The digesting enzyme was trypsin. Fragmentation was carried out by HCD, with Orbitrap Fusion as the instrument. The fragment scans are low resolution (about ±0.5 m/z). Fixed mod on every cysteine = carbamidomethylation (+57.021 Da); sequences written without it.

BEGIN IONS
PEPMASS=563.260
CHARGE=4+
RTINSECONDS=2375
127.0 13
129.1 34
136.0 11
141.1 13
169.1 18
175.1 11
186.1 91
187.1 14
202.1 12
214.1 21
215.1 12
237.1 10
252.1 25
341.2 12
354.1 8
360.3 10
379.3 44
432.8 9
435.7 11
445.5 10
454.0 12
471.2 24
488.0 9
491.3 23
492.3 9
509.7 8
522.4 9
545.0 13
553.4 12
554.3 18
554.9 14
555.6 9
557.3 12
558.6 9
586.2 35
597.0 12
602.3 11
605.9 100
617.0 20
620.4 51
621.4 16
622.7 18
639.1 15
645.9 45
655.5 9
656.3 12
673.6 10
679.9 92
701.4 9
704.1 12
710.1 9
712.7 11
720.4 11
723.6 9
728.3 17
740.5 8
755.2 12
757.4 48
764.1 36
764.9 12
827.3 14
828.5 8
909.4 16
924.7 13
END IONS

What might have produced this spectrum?
NVTSGESEHVPGDAIHEMGGAR (confidence 99%)

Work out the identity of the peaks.
175.1: y1
360.3: y4
491.3: y5
620.4: y6
757.4: y7
379.3: y7++
557.3: y11++
605.9: y12++
679.9: y20+++
214.1: b2
602.3: y6-H2O
186.1: a2
471.2: b9++ or y9++
655.5: b13++ or y13++
492.3: y5 13C
621.4: y6 13C

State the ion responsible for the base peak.
Ion: y12++. m/z: 605.9. Corresponds to the last 12 residues (PGDAIHEMGGAR), charge 2+.

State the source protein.
GMC family oxidoreductase (N4G62_07575, A0ABU5LPN0, Sphingomonas sanguinis), residues 477 to 498; number of other genes with the same peptide: 4.